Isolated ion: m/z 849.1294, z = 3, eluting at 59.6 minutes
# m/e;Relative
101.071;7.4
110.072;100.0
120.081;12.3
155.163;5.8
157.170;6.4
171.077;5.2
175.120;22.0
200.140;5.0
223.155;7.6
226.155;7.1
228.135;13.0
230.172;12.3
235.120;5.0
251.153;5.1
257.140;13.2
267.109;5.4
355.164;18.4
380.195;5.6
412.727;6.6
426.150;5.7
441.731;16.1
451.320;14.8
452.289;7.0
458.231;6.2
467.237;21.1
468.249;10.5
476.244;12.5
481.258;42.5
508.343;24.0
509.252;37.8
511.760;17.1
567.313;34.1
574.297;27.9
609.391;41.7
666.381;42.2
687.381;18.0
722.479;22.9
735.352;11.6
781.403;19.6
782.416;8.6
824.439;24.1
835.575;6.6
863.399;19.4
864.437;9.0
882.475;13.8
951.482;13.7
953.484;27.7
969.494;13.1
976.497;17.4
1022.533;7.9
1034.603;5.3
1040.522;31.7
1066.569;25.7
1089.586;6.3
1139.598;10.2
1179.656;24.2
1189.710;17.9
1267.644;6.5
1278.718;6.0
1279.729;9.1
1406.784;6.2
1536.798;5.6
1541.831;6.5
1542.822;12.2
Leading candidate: (+304.21)-FDVNTSAVQVLIEHIGNLDR picked at isotope +1, 0.90
Modifications: a TMTpro tag on the N-terminus
Explained intensity: 41%
Precursor neutral mass: 2544.366 Da (M+1 peak)
Identified fragments: [(110.072, "imm(H)"), (666.381, "b3"), (567.313, "b2"), (574.297, "y5"), (953.484, "y8"), (1066.569, "y9"), (1179.656, "y10"), (824.439, "y7"), (175.120, "y1"), (687.381, "y6"), (951.482, "b6-NH3"), (120.081, "imm(F)"), (1279.729, "y11 M+1"), (101.071, "imm(Q)"), (452.289, "b1"), (412.727, "y7^2"), (1406.784, "y12"), (1278.718, "y11"), (380.195, "int IEH")]

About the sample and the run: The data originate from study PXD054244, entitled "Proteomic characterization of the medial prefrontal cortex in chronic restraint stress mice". The sample comes from Mus musculus. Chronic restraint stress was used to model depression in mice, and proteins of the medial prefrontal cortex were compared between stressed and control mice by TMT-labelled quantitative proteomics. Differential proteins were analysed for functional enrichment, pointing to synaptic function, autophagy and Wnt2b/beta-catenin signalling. enzyme=trypsin. Acquisition was done on Orbitrap Fusion Lumos.